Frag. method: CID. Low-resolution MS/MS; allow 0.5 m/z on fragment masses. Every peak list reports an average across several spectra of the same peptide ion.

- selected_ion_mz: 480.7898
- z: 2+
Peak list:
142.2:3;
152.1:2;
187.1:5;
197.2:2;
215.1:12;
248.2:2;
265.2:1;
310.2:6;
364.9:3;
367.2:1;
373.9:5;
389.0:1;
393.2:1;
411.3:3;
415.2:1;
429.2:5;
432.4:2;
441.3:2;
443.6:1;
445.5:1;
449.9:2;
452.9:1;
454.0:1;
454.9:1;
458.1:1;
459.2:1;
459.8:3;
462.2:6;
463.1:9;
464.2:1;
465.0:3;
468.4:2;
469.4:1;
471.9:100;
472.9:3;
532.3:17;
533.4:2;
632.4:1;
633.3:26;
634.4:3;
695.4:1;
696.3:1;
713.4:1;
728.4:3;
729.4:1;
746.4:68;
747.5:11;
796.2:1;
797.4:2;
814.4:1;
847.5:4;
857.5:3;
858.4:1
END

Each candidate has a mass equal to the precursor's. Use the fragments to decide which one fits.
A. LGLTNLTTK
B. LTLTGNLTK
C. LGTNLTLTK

LTLTGNLTK (B). Matched b and y fragment ions: 5 for A, 10 for B and 5 for C.

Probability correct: 99%
Peak identities: a2 187.1; b2 215.1; b3-H2O 310.2; y7 2+ 373.9; b4-H2O 411.3; b4 429.2; prec-H2O 2+ 471.9; y5 532.3; y5 13C 533.4; y6 633.3; y6 13C 634.4; y7-H2O 728.4; y7 746.4; y7 13C 747.5; y8 847.5